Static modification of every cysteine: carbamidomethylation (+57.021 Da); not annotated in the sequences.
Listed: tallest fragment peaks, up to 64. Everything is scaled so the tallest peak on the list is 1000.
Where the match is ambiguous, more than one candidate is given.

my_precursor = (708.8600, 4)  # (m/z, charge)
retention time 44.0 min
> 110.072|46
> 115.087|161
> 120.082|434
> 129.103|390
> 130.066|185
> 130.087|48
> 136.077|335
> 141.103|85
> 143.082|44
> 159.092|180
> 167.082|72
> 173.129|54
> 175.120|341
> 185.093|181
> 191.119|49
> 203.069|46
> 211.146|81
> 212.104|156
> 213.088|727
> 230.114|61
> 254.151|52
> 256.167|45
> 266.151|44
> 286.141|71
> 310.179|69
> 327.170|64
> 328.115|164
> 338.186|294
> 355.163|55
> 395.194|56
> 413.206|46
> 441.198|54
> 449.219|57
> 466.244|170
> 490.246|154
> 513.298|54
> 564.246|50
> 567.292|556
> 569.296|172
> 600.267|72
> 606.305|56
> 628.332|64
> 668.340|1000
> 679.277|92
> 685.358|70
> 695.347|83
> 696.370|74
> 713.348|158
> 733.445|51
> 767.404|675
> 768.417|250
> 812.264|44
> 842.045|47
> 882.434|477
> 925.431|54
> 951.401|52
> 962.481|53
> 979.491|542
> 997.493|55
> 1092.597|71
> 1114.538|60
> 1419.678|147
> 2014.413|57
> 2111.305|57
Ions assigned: y1 +R at 175.12; y2 +Y at 338.19; y3 +Q at 466.24; y4 +T at 567.29; y5 +T at 668.34; y6 +V at 767.40; y7 +D at 882.43; y8 +P at 979.49; y8++ at 490.25; y12 at 1419.68; b2 +AA at 143.08; b3 +L at 256.17; b7 at 628.33; y3-NH3 at 449.22; a2 at 115.09; internal-PD-CO at 185.09; internal-DS at 203.07; internal-LP at 211.15; internal-TQ-H2O at 212.10; internal-PD at 213.09; internal-TQ at 230.11; internal-LGD at 286.14; internal-PDD at 328.12; internal-PDVT at 413.21; internal-PDDL at 441.20; imm Y at 136.08
What it could be:
1. AALGDSLTAGNGIGSKPDDLPDVTTQYR [90%]
Modified residues: none | Calculated mass: 2831.3937 Da | Precursor mass error: +6.1 ppm | Share of listed intensity explained: 65% | Precursor neutral mass: 2831.411 Da

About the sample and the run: The sample is from Homo sapiens. Fragmentation method: HCD.